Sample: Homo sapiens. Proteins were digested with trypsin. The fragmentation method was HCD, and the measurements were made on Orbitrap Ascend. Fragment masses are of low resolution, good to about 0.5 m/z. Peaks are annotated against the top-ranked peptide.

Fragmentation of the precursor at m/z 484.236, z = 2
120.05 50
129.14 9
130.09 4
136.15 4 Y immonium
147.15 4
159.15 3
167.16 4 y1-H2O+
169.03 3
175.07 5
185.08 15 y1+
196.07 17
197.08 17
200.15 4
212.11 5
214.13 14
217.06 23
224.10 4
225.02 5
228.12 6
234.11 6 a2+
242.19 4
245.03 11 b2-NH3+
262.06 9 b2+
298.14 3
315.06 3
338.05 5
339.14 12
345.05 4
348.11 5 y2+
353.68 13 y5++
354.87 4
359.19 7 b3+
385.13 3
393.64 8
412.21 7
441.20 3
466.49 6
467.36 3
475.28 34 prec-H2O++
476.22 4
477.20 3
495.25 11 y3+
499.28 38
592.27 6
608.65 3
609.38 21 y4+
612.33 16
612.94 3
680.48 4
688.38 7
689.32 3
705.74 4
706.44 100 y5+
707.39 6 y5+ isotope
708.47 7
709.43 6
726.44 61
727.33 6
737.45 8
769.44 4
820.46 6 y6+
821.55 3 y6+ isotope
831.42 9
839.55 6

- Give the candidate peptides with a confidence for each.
  FNPNFYR[Label:13C(6)15N(4)] - very high, 99%

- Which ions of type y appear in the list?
  y1, y2, y3, y4, y5 and y6.

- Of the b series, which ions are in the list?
  b2 and b3.